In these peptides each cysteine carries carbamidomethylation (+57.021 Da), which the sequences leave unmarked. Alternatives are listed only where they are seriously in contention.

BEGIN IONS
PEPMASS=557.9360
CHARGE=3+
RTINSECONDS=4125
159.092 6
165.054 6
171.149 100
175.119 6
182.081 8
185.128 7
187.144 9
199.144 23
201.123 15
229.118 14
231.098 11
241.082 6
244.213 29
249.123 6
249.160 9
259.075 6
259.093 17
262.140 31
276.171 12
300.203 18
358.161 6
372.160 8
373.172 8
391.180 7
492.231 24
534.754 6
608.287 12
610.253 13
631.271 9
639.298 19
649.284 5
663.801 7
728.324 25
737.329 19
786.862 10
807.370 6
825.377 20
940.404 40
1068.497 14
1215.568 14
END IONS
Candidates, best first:
- VVEEFKDWFTEDK, probability 0.99
Modifications: none; Calculated monoisotopic mass: 1670.7828 Da; Precursor error: +2.0 ppm; Intensity explained: 78%; Backbone bonds with an ion: 10 of 12; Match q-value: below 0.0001; From protein: Proteasome regulatory subunit, putative (EHI_179970, C4M648); Location: 327-339; Protein's organism: Entamoeba histolytica; Precursor neutral mass: 1670.786 Da; Order taken from the database: D12-K13
Labelled peaks: 159.092 = imm W, 171.149 = a2, 199.144 = b2, 201.123 = internal VE-CO, 229.118 = internal VE, 231.098 = internal TE, 241.082 = internal EE-H2O, 249.123 = internal FT, 259.093 = internal EE, 262.140 = y2, 276.171 = internal FK, 358.161 = internal VEE, 373.172 = y3-H2O, 391.180 = y3, 492.231 = y4, 534.754 = y8(2+), 608.287 = y9(2+), 639.298 = y5, 663.801 = y10-H2O(2+), 728.324 = y11-H2O(2+), 737.329 = y11(2+), 786.862 = y12(2+), 807.370 = y6-H2O, 825.377 = y6, 940.404 = y7, 1068.497 = y8, 1215.568 = y9

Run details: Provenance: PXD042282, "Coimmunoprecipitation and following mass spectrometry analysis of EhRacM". Biological source: Entamoeba histolytica HM-1:IMSS. Experimental condition: strain: HM-1:IMSS; material: trophozoites; genotype: empty vector (pEhEx-HA mock); treatment: DSP crosslinking; medium: BIS medium; extract: anti-HA co-immunoprecipitation eluate. Enzyme used for proteolysis: trypsin. Mass spectrometer: Orbitrap Fusion Lumos.